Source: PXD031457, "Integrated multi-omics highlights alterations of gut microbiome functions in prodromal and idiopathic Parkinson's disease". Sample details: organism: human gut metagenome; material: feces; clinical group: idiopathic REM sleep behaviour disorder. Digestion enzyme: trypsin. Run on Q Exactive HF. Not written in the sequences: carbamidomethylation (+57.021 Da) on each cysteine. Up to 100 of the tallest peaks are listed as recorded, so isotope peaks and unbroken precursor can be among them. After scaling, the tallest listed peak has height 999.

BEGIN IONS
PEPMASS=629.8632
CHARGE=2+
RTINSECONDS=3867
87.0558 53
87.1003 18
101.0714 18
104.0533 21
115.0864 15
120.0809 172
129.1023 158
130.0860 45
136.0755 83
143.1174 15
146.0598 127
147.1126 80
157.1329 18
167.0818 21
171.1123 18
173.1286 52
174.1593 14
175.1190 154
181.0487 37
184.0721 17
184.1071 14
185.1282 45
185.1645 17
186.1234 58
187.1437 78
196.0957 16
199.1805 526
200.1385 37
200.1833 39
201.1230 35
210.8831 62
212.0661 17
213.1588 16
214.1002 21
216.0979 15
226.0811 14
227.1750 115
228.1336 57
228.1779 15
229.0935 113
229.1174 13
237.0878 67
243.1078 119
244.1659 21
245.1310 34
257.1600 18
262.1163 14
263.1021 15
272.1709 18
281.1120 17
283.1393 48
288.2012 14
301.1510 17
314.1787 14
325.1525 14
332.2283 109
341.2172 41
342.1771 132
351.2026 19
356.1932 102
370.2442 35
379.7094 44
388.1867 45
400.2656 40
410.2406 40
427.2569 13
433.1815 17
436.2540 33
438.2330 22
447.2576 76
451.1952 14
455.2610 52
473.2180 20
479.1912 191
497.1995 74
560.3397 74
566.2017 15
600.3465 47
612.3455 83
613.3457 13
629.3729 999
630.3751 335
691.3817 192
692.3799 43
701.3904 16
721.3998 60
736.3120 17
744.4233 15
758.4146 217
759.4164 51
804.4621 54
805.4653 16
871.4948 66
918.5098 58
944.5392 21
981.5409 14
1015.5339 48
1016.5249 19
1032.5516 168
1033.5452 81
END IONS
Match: LINNIMLDGKK [0.90] / LINNIMIDGKK [0.10]
The sequence fits with Ile and with Leu.
Modified residues: none | Calculated monoisotopic mass: 1257.7115 Da | Backbone bonds with an ion: 8 of 10
Assignments under the best match:
  199.18 a2
  691.38 y6
  1032.55 y9
  129.10 y1-H2O
  342.18 internal-INN
  227.18 b2
  332.23 y3
  147.11 y1
  447.26 y4
  560.34 y5
  918.51 y8
  804.46 y7
  87.06 Imm-N
  455.26 b4
  1015.53 y9-NH3
  130.09 y1-NH3
  692.38 y6 13C
  341.22 b3
  200.18 a2 13C
  438.23 b4-NH3
  104.05 Imm-M
  473.22 internal-NNIM
  301.15 internal-DGK
  805.47 y7 13C
  228.18 b2 13C